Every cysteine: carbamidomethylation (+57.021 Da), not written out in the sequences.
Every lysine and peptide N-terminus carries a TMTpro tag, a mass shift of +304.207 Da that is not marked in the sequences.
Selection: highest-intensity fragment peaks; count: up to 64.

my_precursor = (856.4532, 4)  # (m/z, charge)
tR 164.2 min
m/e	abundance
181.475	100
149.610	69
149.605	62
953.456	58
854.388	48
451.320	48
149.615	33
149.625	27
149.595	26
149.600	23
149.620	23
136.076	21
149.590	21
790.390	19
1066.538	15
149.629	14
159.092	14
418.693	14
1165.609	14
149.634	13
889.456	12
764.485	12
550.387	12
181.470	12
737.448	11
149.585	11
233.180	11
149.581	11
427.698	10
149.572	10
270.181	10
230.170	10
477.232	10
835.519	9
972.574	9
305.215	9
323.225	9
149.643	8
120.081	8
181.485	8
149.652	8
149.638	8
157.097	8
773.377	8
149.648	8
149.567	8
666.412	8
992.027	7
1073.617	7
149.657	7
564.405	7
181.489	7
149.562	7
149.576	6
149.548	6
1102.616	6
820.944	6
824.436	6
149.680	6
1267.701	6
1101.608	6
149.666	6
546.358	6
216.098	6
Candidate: M(ox)ETGDVIVYINEVCVLGHTHADVVK - 90%
PTMs: oxidation on M1
Formula: C138[13C]14H246N34[15N]4O46S2
Bond coverage: 11 of 24
Observed mass: 3421.784 Da
Stretches of unproven order: M1-D5, Y9-L16, G17-H18, D22-V23
Marked peaks: 136.076 [Imm-Y]; 270.181 [VLG internal]; 305.215 [whole tag]; 451.320 [y1]; 550.387 [y2]; 764.485 [y4]; 790.390 [b5-64]; 835.519 [y5]; 854.388 [b5]; 889.456 [b6-64]; 953.456 [b6]; 972.574 [y6]; 1066.538 [b7]; 1073.617 [y7]; 1101.608 [b8-64]; 1102.616 [b8-64 13C]; 1165.609 [b8]; 1267.701 [y9]

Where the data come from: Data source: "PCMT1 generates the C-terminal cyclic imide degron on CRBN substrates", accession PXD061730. Species in the dataset: Homo sapiens and Mus musculus. The sample: run type: fraction series; material: hippocampus; tmt channels: wild type and Crbn knockout mice (4 each); fraction: 14. Enzyme used for proteolysis: trypsin. Spectra from Orbitrap Eclipse, fragmentation method HCD.